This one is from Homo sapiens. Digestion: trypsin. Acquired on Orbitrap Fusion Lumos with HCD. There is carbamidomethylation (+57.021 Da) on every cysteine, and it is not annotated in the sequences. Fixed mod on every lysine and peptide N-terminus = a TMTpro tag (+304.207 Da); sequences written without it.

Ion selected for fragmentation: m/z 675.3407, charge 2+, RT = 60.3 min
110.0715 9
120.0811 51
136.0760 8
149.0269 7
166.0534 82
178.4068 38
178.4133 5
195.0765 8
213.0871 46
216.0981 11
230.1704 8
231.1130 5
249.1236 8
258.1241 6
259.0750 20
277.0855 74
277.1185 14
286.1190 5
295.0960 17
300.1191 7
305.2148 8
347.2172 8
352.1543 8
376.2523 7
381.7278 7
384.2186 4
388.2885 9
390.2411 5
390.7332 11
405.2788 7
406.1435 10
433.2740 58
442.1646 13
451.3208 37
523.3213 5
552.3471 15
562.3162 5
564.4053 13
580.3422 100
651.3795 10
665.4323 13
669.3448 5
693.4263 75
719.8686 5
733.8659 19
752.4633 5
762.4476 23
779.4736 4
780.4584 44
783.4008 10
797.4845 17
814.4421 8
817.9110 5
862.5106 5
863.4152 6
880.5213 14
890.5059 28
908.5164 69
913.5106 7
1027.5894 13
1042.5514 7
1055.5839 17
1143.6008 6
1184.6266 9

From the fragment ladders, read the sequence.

Precursor: m/z 675.3407; charge: 2+; neutral mass: 1348.667 Da.

y ladder (C-terminus first), start = water + proton (19.018):
y1 166.0534: +147.0356 = M(+15.99)
y2 295.0960: +129.0426 = E
y3 442.1646: +147.0686 = F
From the last y ion up to MH+: 907.51 = a stretch of undetermined residues

Start at 1.007 (a proton) and follow the b series from the N-terminus:
b1 433.2740: +432.2667 = Q with the terminal +304.21
b2 580.3422: +147.0682 = F
b3 693.4263: +113.0841 = L/I
b4 780.4584: +87.0321 = S
b5 908.5164: +128.0580 = Q
b6 1055.5839: +147.0675 = F
b7 1184.6266: +129.0427 = E
Beyond the last b ion, up to the whole peptide (MH+, less water): 147.04 = M(+15.99)

The matching sequence is QFLSQFEM[Oxidation], which has a calculated mass of 1348.666 Da. Telling L from I takes more than these masses.

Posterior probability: 0.99
Fragment matches: [(120.0811, "F immonium"), (166.0534, "y1"), (216.0981, "internal SQ"), (249.1236, "internal FE-CO"), (277.0855, "y2-H2O"), (277.1185, "internal FE"), (295.0960, "y2"), (305.2148, "intact tag"), (405.2788, "a1"), (433.2740, "b1"), (442.1646, "y3"), (552.3471, "a2"), (580.3422, "b2"), (665.4323, "a3"), (693.4263, "b3"), (752.4633, "a4"), (762.4476, "b4-H2O"), (780.4584, "b4"), (880.5213, "a5"), (890.5059, "b5-H2O"), (908.5164, "b5"), (1027.5894, "a6"), (1055.5839, "b6"), (1184.6266, "b7")]